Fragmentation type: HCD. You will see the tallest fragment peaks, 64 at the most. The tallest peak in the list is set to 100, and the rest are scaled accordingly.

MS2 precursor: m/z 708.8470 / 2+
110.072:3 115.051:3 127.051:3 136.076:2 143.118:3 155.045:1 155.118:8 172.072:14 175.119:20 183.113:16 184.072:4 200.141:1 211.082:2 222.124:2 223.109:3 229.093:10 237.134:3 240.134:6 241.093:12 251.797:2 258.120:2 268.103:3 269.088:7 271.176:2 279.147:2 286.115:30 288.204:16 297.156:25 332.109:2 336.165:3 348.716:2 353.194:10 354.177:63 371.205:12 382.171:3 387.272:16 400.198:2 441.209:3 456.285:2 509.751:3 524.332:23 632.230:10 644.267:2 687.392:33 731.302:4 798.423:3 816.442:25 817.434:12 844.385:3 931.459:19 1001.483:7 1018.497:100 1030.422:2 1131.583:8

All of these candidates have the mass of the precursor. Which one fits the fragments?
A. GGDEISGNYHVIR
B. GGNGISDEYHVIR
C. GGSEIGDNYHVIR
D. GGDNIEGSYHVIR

Candidate B. Matching b and y ions: 7 for A, 14 for B, 7 for C and 7 for D.

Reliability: 99%
Explained peaks:
* 110.072 = imm H
* 115.051 = b2
* 136.076 = imm Y
* 172.072 = int. GN
* 175.119 = y1
* 211.082 = b3-18
* 229.093 = b3
* 237.134 = int. HV
* 258.120 = a4
* 268.103 = b4-18
* 269.088 = b4-17
* 271.176 = y2-17
* 286.115 = b4
* 288.204 = y2
* 332.109 = int. SDE
* 382.171 = b5-17
* 387.272 = y3
* 400.198 = int. YHV
* 509.751 = y8^2
* 524.332 = y4
* 687.392 = y5
* 798.423 = y6-18
* 816.442 = y6
* 931.459 = y7
* 1018.497 = y8
* 1030.422 = b10
* 1131.583 = y9